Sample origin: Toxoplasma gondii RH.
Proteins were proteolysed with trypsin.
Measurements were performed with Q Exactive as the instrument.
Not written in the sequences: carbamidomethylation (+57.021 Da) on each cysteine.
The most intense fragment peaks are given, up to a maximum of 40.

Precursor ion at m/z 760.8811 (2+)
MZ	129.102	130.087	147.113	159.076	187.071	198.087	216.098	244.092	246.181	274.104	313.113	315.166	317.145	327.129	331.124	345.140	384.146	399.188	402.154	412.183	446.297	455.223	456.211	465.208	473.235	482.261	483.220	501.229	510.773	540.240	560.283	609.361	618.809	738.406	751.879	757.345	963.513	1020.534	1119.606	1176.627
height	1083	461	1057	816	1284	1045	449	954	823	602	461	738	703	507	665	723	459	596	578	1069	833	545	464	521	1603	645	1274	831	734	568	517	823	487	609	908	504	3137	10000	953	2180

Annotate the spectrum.
129.102 y1-H2O; 130.087 y1-NH3; 147.113 y1; 159.076 b2; 187.071 int(GE); 198.087 b3-H2O; 216.098 b3; 244.092 int(GEG); 246.181 y2; 274.104 int(SGE); 317.145 a4; 327.129 b4-H2O; 331.124 int(SGEG); 345.140 b4; 412.183 int(GPQE); 446.297 y4; 473.235 a6; 482.261 y8 2+; 483.220 b6-H2O; 501.229 b6; 510.773 y9 2+; 540.240 b7-H2O; 609.361 y5; 738.406 y6; 751.879 prec-H2O 2+; 963.513 y8; 1020.534 y9; 1119.606 y10; 1176.627 y11

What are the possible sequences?
ASGEGVGPQEYTVVK (near certain, 99%)

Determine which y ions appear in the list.
y1, y2, y4, y5, y6, y8, y9, y10 and y11.

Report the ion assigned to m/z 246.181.
m/z 246.181 represents y2, namely the last 2 residues (VK), charge 1+.

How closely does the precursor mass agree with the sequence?
That is an error of -2.8 ppm, since the calculated m/z is 760.8832.